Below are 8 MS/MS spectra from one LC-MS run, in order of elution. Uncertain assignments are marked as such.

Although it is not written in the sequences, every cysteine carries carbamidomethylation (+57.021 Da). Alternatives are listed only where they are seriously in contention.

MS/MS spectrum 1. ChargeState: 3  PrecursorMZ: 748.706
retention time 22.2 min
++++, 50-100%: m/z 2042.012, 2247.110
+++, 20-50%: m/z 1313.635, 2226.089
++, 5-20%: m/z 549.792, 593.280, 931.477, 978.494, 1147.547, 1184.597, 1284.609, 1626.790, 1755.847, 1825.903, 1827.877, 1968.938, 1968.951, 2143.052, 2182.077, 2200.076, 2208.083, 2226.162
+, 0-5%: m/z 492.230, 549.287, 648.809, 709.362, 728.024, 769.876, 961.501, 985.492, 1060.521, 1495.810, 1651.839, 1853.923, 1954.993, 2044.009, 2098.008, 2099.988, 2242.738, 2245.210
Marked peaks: y4 at 492.230; y5 +T at 593.280; y8 +PQI at 931.477; y9 +E at 1060.521; y10 +S at 1147.547; y11 +H at 1284.609; y14 +LQT at 1626.790; y15 +E at 1755.847; y17 +KA at 1954.993; y18 +S at 2042.012; y19 +T at 2143.052; b10(2+) at 549.287; b11 +S at 1184.597; b12 +E at 1313.635; b14(2+) +PQ at 769.876; b15 +I at 1651.839; b17 +TT at 1853.923; b18 +D at 1968.951; b19 +E at 2098.008; b12-NH3(2+) at 648.809
Sequence: TTSKAELQTHSEPQITTDEK
ID confidence: confident
Elemental formula: C93H154N26O38
Share of listed intensity explained: 43%
Neutral mass: 2243.096 Da
Stretches of unproven order: K4-A5, L7-T9, P13-Q14

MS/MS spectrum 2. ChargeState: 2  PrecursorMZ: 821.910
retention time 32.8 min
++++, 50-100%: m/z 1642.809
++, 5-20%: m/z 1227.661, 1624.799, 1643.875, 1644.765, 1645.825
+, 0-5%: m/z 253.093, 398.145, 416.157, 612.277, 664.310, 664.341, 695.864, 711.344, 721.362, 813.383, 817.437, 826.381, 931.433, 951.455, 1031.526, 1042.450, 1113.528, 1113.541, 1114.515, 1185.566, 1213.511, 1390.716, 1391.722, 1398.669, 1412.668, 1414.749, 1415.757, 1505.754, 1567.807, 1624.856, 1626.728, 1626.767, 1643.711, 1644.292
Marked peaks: y8 at 817.437; y10 +VD at 1031.526; y12 +PV at 1227.661; y13 +Y at 1390.716; y13(2+) at 695.864; y14 +D at 1505.754; b2 +HD at 253.093; b3 +Y at 416.157; b5 +PV at 612.277; b6 +V at 711.344; b7 +D at 826.381; b9 +SE at 1042.450; b11 +GN at 1213.511; b3-H2O at 398.145; p-NH3(2+) at 813.383; p at 1642.809; y13 M+1 at 1391.722
Sequence: HDYPVVDSEGNIIGK
ID confidence: confident
Elemental formula: C72H111N19O25
Share of listed intensity explained: 65%
Neutral mass: 1641.805 Da
Stretches of unproven order: P4-V5, S8-E9, G10-N11, I12-K15

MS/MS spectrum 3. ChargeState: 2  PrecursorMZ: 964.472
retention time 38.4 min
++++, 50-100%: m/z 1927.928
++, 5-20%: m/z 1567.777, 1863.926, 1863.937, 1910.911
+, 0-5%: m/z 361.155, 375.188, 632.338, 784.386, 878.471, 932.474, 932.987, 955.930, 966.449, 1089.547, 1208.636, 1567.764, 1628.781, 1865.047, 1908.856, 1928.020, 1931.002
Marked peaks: y8 at 878.471; y11 +DKS at 1208.636; y14 +PFD at 1567.777; y14(2+) at 784.386; b3 +NM[Oxidation]V at 361.155; p at 1927.928
Sequence: NM[Oxidation]VPFDDKSPFTTSGIR
ID confidence: tentative
Neutral mass: 1926.929 Da

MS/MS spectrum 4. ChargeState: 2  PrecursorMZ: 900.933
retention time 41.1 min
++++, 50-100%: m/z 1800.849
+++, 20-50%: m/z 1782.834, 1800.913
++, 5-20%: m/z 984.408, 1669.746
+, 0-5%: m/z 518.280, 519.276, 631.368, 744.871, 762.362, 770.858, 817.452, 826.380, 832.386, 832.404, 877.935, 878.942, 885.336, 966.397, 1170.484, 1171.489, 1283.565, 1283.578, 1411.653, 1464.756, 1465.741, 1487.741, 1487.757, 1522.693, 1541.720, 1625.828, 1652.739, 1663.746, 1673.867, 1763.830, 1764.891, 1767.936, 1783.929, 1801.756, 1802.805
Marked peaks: y4 at 518.280; y5 +L at 631.368; y6 +W at 817.452; y13(2+) at 832.404; b7 at 885.336; b8 +V at 984.408; b9 +W at 1170.484; b10 +L at 1283.565; b11 +K at 1411.653; b12(2+) +E at 770.858; b13 +E at 1669.746; b8-H2O at 966.397; b12-H2O at 1522.693; b13-NH3 at 1652.739; b13-H2O(2+) at 826.380; p at 1800.849; b9 M+1 at 1171.489
Sequence: HPEEYNDVWLKEEL
ID confidence: confident
Elemental formula: C82H117N19O27
Share of listed intensity explained: 60%
Neutral mass: 1799.851 Da
Stretches of unproven order: P2-D7

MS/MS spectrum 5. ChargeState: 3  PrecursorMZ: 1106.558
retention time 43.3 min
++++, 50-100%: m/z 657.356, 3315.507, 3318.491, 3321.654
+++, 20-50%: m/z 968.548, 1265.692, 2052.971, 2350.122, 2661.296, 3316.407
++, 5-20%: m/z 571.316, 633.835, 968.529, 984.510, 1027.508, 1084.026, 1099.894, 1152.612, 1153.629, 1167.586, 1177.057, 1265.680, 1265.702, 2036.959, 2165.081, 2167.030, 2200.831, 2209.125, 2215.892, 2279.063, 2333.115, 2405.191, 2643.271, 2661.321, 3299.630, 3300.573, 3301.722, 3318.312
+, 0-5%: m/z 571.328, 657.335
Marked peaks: y6 at 657.356; y9 +PTI at 968.548; y12 +GGA at 1153.629; y20 at 2052.971; y23(2+) +PAI at 1167.586; y24 +A at 2405.191; b5 at 571.316; b10 at 984.510; b12 +PA at 1152.612; b13 +I at 1265.680; b19 at 2036.959; b23 at 2279.063; b24 +A at 2350.122; b27 +PTI at 2661.296; b24-NH3 at 2333.115; b27-H2O at 2643.271
Sequence: VRDISPGSTAPAIPYNYSM[Oxidation]GAGGAPTIPLQDGK
ID confidence: fairly confident
Elemental formula: C145H229N39O48S
Share of listed intensity explained: 42%
Neutral mass: 3316.652 Da
Stretches of unproven order: V1-S5, P6-T9, P11-A12, P14-M19, G20-A21, P25-I27, P28-K33

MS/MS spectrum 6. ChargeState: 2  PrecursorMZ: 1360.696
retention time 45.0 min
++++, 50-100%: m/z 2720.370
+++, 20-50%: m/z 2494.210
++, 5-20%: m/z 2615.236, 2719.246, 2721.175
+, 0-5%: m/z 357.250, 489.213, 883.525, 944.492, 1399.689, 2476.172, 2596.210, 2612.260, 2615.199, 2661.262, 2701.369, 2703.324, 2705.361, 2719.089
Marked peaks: y3 +PIK at 357.250; y8 at 883.525; y14 at 1399.689; y24 at 2494.210; b9 at 944.492; y24-H2O at 2476.172; p at 2720.370
Sequence: LIPNNYTGAYTLNGGGACPSLTQPIK
ID confidence: tentative
Neutral mass: 2719.377 Da

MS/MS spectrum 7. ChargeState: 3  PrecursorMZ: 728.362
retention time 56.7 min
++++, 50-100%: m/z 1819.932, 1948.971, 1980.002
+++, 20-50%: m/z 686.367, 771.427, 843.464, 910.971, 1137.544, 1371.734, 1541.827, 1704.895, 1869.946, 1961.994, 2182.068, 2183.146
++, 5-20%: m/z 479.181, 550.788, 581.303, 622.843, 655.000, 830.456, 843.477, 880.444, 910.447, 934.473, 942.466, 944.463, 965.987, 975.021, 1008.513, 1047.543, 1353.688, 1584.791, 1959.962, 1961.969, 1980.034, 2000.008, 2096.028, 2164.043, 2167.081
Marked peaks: y8 at 830.456; y12 at 1371.734; y12(2+) at 686.367; y14 +GI at 1541.827; y14(2+) at 771.427; y15 +Y at 1704.895; y16 +D at 1819.932; y16(2+) at 910.447; y17 +E at 1948.971; y18 +F at 2096.028; b4 at 479.181; y17-H2O(2+) at 965.987
Sequence: SFEDYGIQYLHLVDLDGAK
ID confidence: fairly confident
Elemental formula: C100H147N23O32
Share of listed intensity explained: 42%
Neutral mass: 2182.064 Da
Stretches of unproven order: G6-I7, Q8-H11, L12-K19

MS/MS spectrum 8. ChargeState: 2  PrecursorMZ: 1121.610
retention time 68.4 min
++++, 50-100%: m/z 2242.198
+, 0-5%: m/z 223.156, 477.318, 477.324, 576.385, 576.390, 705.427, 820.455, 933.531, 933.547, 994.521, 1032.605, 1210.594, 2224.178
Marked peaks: y9 at 994.521; y11 +DT at 1210.594; b4 at 477.318; b5 +V at 576.385; b6 +E at 705.427; b7 +D at 820.455; b8 +I at 933.547; b9 +V at 1032.605; a2 at 223.156; p at 2242.198
Sequence: HIILVEDIVDTGNTVESLFK
ID confidence: fairly confident
Elemental formula: C101H164N24O33
Share of listed intensity explained: 92%
Neutral mass: 2241.205 Da
Stretches of unproven order: H1-L4, D10-T11, G12-K20

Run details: Sample source (organism): Chryseobacterium nematophagum. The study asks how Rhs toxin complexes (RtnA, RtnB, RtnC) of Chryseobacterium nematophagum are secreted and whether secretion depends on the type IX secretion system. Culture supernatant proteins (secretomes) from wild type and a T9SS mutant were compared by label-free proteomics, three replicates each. Sample details: material: culture supernatant (secreted proteins); time: overnight culture; extract: TCA precipitation. The protease used was trypsin. Instrument of acquisition: timsTOF HT.